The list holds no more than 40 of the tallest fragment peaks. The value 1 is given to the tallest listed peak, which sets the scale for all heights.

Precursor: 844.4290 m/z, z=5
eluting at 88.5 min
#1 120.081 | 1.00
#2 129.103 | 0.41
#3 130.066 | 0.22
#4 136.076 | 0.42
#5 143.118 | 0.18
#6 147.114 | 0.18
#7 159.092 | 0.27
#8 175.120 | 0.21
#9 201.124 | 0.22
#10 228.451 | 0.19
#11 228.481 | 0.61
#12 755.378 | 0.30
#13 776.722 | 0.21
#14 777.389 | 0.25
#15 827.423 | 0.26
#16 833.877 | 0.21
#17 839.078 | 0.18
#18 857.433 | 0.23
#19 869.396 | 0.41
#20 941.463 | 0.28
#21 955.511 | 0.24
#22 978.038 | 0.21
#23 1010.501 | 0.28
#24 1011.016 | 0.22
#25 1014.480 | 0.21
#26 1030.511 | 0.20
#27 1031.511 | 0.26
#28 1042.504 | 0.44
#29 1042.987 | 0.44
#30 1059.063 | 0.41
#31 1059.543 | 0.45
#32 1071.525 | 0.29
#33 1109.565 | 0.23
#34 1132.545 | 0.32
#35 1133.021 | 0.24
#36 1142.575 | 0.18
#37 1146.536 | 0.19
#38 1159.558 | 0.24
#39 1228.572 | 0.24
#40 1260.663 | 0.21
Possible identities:
#1 KDLQEVIELTKDLLSTQPSETLASSDSFASTQPTHSWK - 60%
#2 anything else - 40%
Observed mass: 4217.109 Da
Fragment matches:
- imm(F), 120.08
- y_1-H2O, 129.10
- y_1, 147.11
- imm(W), 159.09
- y_6, 755.38
- b_8, 955.51
- b_17 2+, 978.04
- y_9, 1071.53
- y_21 2+, 1132.55
- y_10, 1142.58

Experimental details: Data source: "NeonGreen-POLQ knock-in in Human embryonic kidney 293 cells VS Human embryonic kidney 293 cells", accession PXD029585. The sample was obtained from Homo sapiens. Recorded for this sample: strain: HEK-293T; material: nuclear extract; extract: mNeonGreen-Trap immunoprecipitation. Protein cleavage by trypsin. Spectra were acquired by HCD fragmentation; the instrument was Orbitrap Exploris 480.